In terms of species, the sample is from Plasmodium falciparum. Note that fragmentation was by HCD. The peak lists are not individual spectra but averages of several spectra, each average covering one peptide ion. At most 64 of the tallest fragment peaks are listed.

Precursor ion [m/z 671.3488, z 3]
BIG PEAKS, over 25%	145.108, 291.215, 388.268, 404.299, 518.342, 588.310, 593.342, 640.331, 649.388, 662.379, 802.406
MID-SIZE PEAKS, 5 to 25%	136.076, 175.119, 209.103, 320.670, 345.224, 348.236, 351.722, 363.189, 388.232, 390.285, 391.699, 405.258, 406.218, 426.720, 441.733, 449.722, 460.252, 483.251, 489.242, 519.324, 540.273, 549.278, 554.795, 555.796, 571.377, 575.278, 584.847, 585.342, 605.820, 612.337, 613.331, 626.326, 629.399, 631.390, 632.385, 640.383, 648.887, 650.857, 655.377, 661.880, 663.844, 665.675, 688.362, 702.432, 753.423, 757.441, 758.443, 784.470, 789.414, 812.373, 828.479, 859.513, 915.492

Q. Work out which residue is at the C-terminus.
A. R, arginine.

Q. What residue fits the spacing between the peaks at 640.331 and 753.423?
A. Gap: 113.092 | Match: leucine or isoleucine (L/I) | Residue mass: 113.084

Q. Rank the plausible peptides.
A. [+144.1021]-NFPHIETNINLDDVAR (confidence 0.99)

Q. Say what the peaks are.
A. 145.108 -> tag ion; 175.119 -> y1; 320.670 -> b4(2+); 345.224 -> y3; 406.218 -> b2; 441.733 -> b6(2+); 460.252 -> y4; 483.251 -> b7-18(2+); 540.273 -> b8-18(2+); 549.278 -> b8(2+); 575.278 -> y5; 605.820 -> b9(2+); 612.337 -> a4; 613.331 -> a4 isotope; 640.331 -> b4; 665.675 -> precursor-17(3+); 688.362 -> y6; 753.423 -> b5; 802.406 -> y7; 915.492 -> y8

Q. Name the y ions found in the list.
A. y1, y3, y4, y5, y6, y7 and y8.